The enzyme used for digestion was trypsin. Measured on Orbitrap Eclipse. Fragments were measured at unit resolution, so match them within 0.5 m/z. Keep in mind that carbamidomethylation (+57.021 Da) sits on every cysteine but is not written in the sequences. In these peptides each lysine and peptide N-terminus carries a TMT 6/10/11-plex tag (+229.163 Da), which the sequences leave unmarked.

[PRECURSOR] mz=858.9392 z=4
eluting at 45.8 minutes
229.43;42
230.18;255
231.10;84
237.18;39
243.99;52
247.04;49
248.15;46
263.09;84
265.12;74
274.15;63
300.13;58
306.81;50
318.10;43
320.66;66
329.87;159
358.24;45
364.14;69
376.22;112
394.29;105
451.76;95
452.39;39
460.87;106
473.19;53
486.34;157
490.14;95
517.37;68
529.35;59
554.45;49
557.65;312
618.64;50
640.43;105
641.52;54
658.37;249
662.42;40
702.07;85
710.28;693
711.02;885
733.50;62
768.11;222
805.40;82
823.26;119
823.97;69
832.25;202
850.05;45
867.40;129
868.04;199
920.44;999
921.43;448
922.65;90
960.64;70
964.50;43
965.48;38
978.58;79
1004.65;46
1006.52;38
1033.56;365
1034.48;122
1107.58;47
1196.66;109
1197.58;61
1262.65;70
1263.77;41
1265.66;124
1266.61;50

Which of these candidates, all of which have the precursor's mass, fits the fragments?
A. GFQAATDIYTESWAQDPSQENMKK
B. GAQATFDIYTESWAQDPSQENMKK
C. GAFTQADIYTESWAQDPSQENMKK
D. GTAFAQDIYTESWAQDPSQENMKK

Which one? B, GAQATFDIYTESWAQDPSQENMKK.

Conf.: 99%
Annotated peaks: 329.87 (b5++); 376.22 (y1); 460.87 (b7++); 486.34 (b3); 490.14 (y4++); 529.35 (a4); 554.45 (y5++); 658.37 (b5); 710.28 (y8++); 733.50 (y2); 768.11 (y9++); 805.40 (b6); 832.25 (y10++); 867.40 (y11++); 920.44 (b7); 921.43 (b7 M+1); 978.58 (y4); 1033.56 (b8); 1034.48 (b8 M+1); 1107.58 (y5); 1196.66 (b9); 1197.58 (b9 M+1)